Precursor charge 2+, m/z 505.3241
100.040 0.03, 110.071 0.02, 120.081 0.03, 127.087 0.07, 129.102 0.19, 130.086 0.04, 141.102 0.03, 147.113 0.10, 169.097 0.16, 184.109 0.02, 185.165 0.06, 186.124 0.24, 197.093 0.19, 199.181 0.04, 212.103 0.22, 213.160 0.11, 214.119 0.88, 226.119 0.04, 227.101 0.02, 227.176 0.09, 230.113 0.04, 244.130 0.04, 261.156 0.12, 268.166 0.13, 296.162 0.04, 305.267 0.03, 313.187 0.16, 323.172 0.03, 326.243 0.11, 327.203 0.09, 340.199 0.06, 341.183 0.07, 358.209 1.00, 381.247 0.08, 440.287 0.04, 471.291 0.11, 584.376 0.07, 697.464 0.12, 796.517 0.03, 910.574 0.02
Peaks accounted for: 147.113: y_1+ +K, 261.156: y_2+ +N, 358.209: y_3+ +P, 471.291: y_4+ +I, 584.376: y_5+ +L, 697.464: y_6+ +L, 910.574: y_8+ +NV, 214.119: b_2+ +VN, 313.187: b_3+ +V, 129.102: y_1-H2O+, 130.086: y_1-NH3+, 244.130: y_2-NH3+, 340.199: y_3-H2O+, 341.183: y_3-NH3+, 197.093: b_2-NH3+, 296.162: b_3-NH3+, 186.124: a_2+, 184.109: internal PN-CO, 185.165: internal VL-CO, 199.181: internal LL-CO, 212.103: internal PN, 213.160: internal VL, 227.176: internal LL, 326.243: internal VLL, 327.203: internal NVL, 440.287: internal NVLL
Peptide candidates:
1) VNVLLIPNK, almost certain
Modified residues: none | Formula: C47H84N12O12 | Calculated mass: 1008.6332 Da | Precursor mass error: +0.5 ppm | Species: Cupriavidus necator | Neutral mass: 1008.634 Da | Residues the ladder does not order: none

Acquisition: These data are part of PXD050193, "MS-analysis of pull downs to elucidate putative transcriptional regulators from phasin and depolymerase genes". The sample under study is from Cupriavidus necator H16. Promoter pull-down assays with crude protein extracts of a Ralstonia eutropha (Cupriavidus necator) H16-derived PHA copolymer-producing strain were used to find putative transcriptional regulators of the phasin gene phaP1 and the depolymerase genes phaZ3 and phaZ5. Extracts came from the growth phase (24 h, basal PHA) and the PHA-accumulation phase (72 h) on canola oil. The sample: strain: Re2058/pCB113 (derived from H16); material: promoter pull-down eluate from crude protein extract; medium: mineral salts medium with canola oil and urea; treatment: promoter DNA pull-down. Enzymatic digestion was performed using trypsin. Spectra were acquired on Q Exactive HF. Processing: isotope clusters collapsed and converted to charge 1; other peaks left as measured.